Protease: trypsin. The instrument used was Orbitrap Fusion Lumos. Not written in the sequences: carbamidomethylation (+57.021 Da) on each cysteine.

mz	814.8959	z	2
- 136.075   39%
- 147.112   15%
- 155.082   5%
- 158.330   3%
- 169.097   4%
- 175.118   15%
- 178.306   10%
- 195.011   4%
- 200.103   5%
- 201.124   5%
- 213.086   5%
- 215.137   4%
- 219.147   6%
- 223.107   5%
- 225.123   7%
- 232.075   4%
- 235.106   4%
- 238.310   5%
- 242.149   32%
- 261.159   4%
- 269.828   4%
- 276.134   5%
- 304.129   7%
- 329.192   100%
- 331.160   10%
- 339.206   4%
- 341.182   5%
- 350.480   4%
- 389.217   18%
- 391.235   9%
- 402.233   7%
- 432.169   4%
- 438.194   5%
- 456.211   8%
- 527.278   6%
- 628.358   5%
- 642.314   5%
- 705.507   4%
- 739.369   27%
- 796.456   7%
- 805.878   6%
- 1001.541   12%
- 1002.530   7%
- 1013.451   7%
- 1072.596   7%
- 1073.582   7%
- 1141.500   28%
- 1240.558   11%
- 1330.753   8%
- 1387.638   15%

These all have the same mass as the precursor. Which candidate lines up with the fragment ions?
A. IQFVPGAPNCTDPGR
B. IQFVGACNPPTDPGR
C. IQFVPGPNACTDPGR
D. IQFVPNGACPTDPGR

B
Counting the matched b and y ions gives 7 for A, 10 for B, 7 for C and 8 for D.

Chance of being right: 99%
Fragment matches:
| m/z | ion |
|---|---|
| 329.192 | y3 |
| 242.149 | b2 |
| 1141.500 | y11 |
| 739.369 | y7 |
| 389.217 | b3 |
| 1387.638 | y13 |
| 175.118 | y1 |
| 1240.558 | y12 |
| 1013.451 | y9 |
| 225.123 | b2-NH3 |
| 276.134 | QF internal |
| 155.082 | PG internal |
| 642.314 | y6 |
| 213.086 | DP internal |
| 232.075 | AC internal |